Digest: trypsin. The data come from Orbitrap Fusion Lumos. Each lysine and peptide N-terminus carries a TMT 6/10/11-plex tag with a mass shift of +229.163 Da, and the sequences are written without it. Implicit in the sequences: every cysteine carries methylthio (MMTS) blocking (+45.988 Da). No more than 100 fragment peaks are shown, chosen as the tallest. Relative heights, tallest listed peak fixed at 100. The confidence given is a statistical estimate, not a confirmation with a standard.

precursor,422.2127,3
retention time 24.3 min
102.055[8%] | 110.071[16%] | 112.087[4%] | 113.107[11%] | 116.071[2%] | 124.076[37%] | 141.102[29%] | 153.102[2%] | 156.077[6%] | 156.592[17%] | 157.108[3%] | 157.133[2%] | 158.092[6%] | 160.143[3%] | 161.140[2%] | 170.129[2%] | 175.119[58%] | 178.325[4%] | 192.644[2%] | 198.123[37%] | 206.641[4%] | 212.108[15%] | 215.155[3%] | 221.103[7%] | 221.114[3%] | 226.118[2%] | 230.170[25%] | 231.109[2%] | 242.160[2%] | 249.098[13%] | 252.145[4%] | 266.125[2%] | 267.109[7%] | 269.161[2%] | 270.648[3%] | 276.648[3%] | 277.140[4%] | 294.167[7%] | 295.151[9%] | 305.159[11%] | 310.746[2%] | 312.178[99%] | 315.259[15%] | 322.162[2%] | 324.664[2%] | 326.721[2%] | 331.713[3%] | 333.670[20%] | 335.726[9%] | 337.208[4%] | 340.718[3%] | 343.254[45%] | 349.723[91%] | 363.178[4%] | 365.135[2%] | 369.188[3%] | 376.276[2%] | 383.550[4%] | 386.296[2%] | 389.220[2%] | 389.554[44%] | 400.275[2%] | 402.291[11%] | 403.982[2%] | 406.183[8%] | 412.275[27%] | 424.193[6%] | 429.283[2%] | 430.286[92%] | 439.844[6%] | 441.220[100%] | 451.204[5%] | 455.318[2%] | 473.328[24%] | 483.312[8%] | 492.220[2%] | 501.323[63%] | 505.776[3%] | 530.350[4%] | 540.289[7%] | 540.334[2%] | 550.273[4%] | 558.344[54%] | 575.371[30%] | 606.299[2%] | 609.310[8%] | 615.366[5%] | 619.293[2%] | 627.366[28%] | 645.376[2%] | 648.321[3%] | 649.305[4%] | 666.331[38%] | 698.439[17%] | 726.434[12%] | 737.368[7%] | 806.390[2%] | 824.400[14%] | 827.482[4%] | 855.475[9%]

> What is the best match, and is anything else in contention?
LSAGS[Phospho]VEHR (prob. 0.99)

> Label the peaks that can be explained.
102.06	imm E
110.07	imm H
112.09	imm R-NH3
156.59	y2 2+
157.11	y1-H2O
158.09	y1-NH3
175.12	y1
212.11	y3-H2O 2+
221.11	y3 2+
230.17	intact tag
249.10	int. EH-H2O
267.11	int. EH
270.65	y4 2+
294.17	y2-H2O
295.15	y2-NH3
305.16	y5-H3PO4 2+
312.18	y2
315.26	a1
333.67	y6-H3PO4 2+
343.25	b1
369.19	y7-H3PO4 2+
389.55	p-H3PO4 3+
402.29	a2
412.28	b2-H2O
424.19	y3-NH3
430.29	b2
441.22	y3
473.33	a3
483.31	b3-H2O
501.32	b3
530.35	a4
540.29	y4
540.33	b4-H2O
558.34	b4
609.31	y5-H3PO4
627.37	b5-H3PO4
666.33	y6-H3PO4
726.43	b6-H3PO4
737.37	y7-H3PO4
855.48	b7-H3PO4

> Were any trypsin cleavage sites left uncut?
No missed cleavages.

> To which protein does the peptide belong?
Osteocrin (Ostn, P61364), residues 91 to 99.

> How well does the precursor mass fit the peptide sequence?
From the calculated m/z, 422.2131, an error of -1.0 ppm follows.